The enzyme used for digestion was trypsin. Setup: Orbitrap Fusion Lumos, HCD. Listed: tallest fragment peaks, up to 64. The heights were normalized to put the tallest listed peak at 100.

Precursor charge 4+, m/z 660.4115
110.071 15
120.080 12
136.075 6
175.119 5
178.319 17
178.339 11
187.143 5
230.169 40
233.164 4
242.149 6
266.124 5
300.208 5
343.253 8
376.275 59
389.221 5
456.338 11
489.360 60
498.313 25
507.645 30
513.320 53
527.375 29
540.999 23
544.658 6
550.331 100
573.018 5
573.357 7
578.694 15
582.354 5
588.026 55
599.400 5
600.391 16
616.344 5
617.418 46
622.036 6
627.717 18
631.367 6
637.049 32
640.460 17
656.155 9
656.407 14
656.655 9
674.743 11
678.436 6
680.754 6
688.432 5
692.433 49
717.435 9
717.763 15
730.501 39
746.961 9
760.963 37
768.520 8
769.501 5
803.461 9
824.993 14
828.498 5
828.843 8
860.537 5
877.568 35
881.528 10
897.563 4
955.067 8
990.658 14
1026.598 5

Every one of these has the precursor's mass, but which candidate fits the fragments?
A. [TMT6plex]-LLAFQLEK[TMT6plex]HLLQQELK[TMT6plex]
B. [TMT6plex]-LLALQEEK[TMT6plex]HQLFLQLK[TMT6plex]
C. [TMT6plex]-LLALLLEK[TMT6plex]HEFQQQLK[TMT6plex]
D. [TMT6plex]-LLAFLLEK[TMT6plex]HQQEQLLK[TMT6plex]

Candidate B. How many b and y ions match? 6 for A, 24 for B, 9 for C and 9 for D.

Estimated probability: 99%
Ions assigned:
ion	m/z
b10^3	550.33
y2	489.36
y1	376.28
b11^3	588.03
b8^2	692.43
y3	617.42
intact tag	230.17
y4	730.50
b9^2	760.96
y5	877.57
b12^3	637.05
b9^3	507.65
b3	527.38
b4	640.46
y3-NH3	600.39
b14^3 iso1	717.76
H immonium	110.07
b10^2	824.99
parent-NH3^4 iso1	656.41
y6	990.66
F immonium	120.08
b2	456.34
b13^3	674.74
b11^2	881.53
b14^3	717.44
parent-NH3^4 iso2	656.66
parent-NH3^4	656.16
b12^2	955.07
b5	768.52
b1	343.25
int. LQ	242.15
b7	1026.60
int. HQ	266.12
int. QLF	389.22
y5-NH3	860.54
b6	897.56